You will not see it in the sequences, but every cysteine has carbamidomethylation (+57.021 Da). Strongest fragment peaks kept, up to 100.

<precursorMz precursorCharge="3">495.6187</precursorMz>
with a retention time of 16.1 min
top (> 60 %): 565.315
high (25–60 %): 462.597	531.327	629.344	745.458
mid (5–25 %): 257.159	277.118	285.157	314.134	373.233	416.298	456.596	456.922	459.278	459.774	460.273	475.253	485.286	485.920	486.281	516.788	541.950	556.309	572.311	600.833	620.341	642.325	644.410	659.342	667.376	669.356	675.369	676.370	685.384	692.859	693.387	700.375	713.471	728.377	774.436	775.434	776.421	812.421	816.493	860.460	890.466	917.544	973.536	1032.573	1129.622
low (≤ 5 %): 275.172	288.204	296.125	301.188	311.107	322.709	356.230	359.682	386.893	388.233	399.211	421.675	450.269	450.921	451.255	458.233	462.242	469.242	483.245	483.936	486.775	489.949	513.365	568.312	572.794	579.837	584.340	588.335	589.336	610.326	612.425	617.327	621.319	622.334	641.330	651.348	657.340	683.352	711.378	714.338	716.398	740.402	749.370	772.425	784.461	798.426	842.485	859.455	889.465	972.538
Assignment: VKGAPDTATLDKLR (prob. 99%)
Mods: none; Formula: C64H113N19O21; Precursor error: -1.1 ppm; Explained intensity: 50%; Bond coverage: 12 of 13; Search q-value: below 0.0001; Protein: Pseudouridine synthase (rluB, Q1D5Q2); Residues: 140-153; Species: Myxococcus xanthus; Measured neutral mass: 1483.834 Da
Fragment matches: {"565.315": "y10(2+)", "629.344": "y12(2+)", "745.458": "y6", "462.597": "y13(3+)", "531.327": "y4", "556.309": "y10-H2O(2+)", "644.410": "y5", "693.387": "y13(2+)", "416.298": "y3", "816.493": "y7", "917.544": "y8", "459.278": "y8(2+)", "1032.573": "y9", "373.233": "y6(2+)", "314.134": "internal PDT", "620.341": "y12-H2O(2+)", "1129.622": "y10", "600.833": "y11(2+)", "669.356": "b7", "257.159": "y4-H2O(2+)", "516.788": "y9(2+)", "288.204": "y2", "740.402": "b8", "450.269": "y8-H2O(2+)", "322.709": "y5(2+)", "568.312": "b6", "651.348": "b7-H2O", "489.949": "precursor-NH3(3+)", "356.230": "b4", "296.125": "internal PDT-H2O"}
Apparently also in the isolation window: KVGDIATVQSPGGVR (3+, m/z 495.28): y4 388.233, y5 485.286, b6 584.340, b7 685.384, y7 700.375, b8 784.461

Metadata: Species sampled: Myxococcus xanthus DK 1622. Sample conditions: strain: DK1622 background; material: cells. Peptides were generated by digestion with trypsin. Instrument used: Orbitrap Exploris 480. Fragmentation used: HCD.